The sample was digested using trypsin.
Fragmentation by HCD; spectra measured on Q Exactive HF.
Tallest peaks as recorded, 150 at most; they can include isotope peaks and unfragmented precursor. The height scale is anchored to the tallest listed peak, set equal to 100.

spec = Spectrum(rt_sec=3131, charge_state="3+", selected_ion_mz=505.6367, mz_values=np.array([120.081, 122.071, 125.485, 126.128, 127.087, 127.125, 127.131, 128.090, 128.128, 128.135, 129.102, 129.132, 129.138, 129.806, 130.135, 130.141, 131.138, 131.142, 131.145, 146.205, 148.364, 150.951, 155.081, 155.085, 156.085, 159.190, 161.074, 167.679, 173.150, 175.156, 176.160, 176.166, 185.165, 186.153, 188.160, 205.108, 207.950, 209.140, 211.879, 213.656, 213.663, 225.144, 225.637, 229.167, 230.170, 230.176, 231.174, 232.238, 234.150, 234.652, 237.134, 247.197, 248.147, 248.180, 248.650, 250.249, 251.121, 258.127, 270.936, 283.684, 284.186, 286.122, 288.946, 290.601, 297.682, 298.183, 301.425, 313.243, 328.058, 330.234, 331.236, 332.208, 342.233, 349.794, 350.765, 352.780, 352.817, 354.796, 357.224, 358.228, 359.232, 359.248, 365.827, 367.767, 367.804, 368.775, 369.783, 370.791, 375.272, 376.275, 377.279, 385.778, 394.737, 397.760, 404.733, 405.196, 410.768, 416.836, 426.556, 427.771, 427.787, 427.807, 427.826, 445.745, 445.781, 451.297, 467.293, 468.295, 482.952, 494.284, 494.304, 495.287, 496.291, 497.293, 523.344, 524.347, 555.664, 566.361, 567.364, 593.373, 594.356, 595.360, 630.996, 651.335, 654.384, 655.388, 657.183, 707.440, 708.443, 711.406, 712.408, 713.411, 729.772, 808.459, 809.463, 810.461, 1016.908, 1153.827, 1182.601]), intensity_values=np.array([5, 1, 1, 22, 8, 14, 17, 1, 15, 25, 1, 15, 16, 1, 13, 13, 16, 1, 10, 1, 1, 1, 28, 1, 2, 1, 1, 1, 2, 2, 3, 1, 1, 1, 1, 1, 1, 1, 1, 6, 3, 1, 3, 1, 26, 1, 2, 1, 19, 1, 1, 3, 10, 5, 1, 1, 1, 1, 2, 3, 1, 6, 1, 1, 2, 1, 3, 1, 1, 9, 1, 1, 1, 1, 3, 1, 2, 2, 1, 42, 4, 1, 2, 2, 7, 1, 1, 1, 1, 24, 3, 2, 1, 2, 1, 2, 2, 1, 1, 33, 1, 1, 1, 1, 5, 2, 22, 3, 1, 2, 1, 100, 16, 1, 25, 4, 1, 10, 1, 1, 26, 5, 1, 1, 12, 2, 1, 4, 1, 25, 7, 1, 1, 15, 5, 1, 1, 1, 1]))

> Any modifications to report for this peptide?
Yes, it has a TMT 6/10/11-plex tag on the N-terminus and a TMT 6/10/11-plex tag on K9.

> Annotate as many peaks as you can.
120.081 Imm-F | 126.128 reporter ion | 127.087 int PG-CO | 127.125 reporter ion | 127.131 reporter ion | 128.090 int PG-CO+i | 128.128 reporter ion | 128.135 reporter ion | 129.132 reporter ion | 129.138 reporter ion | 130.135 reporter ion | 130.141 reporter ion | 131.138 reporter ion | 131.142 reporter ion | 131.145 reporter ion | 155.081 int PG | 156.085 int PG+i | 209.140 int HV-CO | 230.170 intact tag | 231.174 intact tag+i | 237.134 int HV | 248.147 b2(2+) | 248.650 b2(2+)+i | 286.122 int PGM | 297.682 b3(2+) | 298.183 b3(2+)+i | 330.234 a1 | 331.236 a1+i | 358.228 b1 | 359.232 b1+i | 359.248 y1-NH3 | 376.275 y1 | 377.279 y1+i | 404.733 y5(2+) | 467.293 a2 | 468.295 a2+i | 495.287 b2 | 496.291 b2+i | 497.293 b2+2i | 523.344 y2 | 524.347 y2+i | 566.361 a3 | 567.364 a3+i | 594.356 b3 | 595.360 b3+i | 654.384 y3 | 655.388 y3+i | 707.440 b4 | 708.443 b4+i | 711.406 y4 | 712.408 y4+i | 713.411 y4+2i | 808.459 y5 | 809.463 y5+i | 810.461 y5+2i

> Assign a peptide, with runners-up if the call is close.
{"(tmt)-QHVIPGMFK(tmt)": "99%"}

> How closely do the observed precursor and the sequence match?
The error is +2.5 ppm relative to the theoretical m/z of 505.6354.